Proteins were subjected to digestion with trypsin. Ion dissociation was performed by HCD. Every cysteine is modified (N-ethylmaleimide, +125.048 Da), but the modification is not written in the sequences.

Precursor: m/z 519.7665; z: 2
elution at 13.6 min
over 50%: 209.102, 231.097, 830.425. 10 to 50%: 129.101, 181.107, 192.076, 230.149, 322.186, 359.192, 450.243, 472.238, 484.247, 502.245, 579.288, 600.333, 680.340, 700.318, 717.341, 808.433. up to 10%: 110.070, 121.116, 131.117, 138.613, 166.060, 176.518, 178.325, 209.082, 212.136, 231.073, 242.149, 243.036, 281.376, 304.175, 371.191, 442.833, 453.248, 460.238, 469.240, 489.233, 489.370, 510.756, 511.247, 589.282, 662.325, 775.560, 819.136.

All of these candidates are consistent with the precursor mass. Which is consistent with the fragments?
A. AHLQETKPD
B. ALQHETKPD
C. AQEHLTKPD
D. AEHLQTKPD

Best fit: A

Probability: 0.90
Annotated peaks: 231.097 is y2, 359.192 is y3, 460.238 is y4, 589.282 is y5, 717.341 is y6, 830.425 is y7, 484.247 is y8^2, 209.102 is b2, 322.186 is b3, 450.243 is b4, 579.288 is b5, 680.340 is b6, 808.433 is b7, 453.248 is b8^2, 700.318 is y6-NH3, 304.175 is b3-H2O, 662.325 is b6-H2O, 181.107 is a2, 510.756 is prec-H2O^2, 511.247 is prec-NH3^2, 230.149 is internal-TK, 242.149 is internal-LQ, 371.191 is internal-LQE, 472.238 is internal-LQET, 110.070 is imm H